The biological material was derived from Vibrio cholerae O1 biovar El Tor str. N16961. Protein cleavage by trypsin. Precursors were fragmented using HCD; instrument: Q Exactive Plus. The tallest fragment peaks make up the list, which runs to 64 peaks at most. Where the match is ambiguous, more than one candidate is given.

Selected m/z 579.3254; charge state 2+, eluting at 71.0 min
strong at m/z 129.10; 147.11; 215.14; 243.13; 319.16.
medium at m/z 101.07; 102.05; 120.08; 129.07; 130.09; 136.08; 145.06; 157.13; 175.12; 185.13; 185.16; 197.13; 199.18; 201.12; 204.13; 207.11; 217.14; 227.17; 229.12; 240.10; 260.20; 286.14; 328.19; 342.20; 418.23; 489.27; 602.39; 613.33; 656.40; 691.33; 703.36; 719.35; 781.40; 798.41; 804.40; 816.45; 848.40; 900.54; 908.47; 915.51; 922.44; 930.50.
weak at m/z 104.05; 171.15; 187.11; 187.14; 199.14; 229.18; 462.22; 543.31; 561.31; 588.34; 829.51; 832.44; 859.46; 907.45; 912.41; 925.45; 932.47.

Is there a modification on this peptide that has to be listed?
Yes, it bears deamidation on N9.

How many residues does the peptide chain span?
Length: 11 residues.

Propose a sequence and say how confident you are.
LEVIDVAVN(+0.98)GK - confident, 99%

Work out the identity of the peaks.
b2 at 243.13, a2 at 215.14, y1-H2O at 129.10, y1 at 147.11, y3 at 319.16, y7 at 703.36, y8 at 816.45, y9 at 915.51, y1-NH3 at 130.09, b3 at 342.20, y2 at 204.13, y4 at 418.23, immonium E at 102.05, y5 at 489.27, int DVA at 286.14, int VID at 328.19, y6 at 588.34, y2-NH3 at 187.11

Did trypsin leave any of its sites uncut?
No.